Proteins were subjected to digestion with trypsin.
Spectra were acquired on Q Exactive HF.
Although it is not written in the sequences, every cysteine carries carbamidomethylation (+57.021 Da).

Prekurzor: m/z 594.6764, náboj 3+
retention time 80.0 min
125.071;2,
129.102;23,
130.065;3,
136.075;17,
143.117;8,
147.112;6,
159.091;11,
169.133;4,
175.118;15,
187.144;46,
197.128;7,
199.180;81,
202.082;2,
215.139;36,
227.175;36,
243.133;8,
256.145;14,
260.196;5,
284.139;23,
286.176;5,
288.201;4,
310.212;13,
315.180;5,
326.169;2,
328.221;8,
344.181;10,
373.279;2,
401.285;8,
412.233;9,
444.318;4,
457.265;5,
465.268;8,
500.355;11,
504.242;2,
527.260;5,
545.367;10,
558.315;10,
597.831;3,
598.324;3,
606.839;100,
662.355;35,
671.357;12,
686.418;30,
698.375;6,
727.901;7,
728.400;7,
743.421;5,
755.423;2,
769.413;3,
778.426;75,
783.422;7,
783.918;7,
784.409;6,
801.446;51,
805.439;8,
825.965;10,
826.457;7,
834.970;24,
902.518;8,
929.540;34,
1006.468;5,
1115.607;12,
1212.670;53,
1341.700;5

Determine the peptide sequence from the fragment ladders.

For precursor m/z 594.6764 and charge 3+: neutral mass 1781.007 Da.

Stepping through the y ions from the C-terminus, beginning from water plus a proton (19.018):
y1 175.118: +156.100 = R
y2 288.201: +113.083 = L/I
y3 401.285: +113.084 = L/I
y4 500.355: +99.070 = V
y? 686.418: +186.063 = possibly W, or A + D, or E + G (order not shown)
y? 801.446: +115.028 = D
y? 929.540: +128.094 = K
y? 1115.607: +186.067 = W
y? 1212.670: +97.063 = P
y? 1341.700: +129.030 = E
From the end of the y ladder to the whole peptide (MH+): 440.31 = a gap (residues unknown)

b ladder as read from the N-terminus, with a proton (1.007) as the base:
b2 227.175: +226.168 = maybe L/I + L/I
b3 328.221: +101.046 = T

The complement of y 1341.700 lies 113.10 from b 328.221: L/I

Putting the steps together: <226.168>TLEPWKD<186.063>VLLR. This is not a full sequence. Read L as L or I.

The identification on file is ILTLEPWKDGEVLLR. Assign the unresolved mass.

The gap of 226.168 is IL, calculated 226.168.
The gap of 186.063 is GE, calculated 186.064.
Total: 1781.009 Da calculated, 1781.007 Da from the precursor.

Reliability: 0.99
Fragment annotation:
159.091 → imm(W)
175.118 → y1
187.144 → internal LT-CO
197.128 → internal LT-H2O
199.180 → a2
215.139 → internal LT
227.175 → b2
243.133 → internal LE
256.145 → internal PW-CO
284.139 → internal PW
288.201 → y2
310.212 → b3-H2O
315.180 → internal WK
326.169 → internal TLE-H2O
328.221 → b3
344.181 → internal TLE
401.285 → y3
412.233 → internal PWK
457.265 → internal LTLE
465.268 → y8++
500.355 → y4
527.260 → internal PWKD
558.315 → y9++
597.831 → y10-H2O++
598.324 → y10-NH3++
606.839 → y10++
662.355 → y11-H2O++
671.357 → y11++
686.418 → y6
727.901 → y12++
728.400 → y12++ isotope
769.413 → y13-H2O++
778.426 → y13++
784.409 → y7-NH3
801.446 → y7
825.965 → y14-H2O++
826.457 → y14-NH3++
834.970 → y14++
929.540 → y8
1115.607 → y9
1212.670 → y10
1341.700 → y11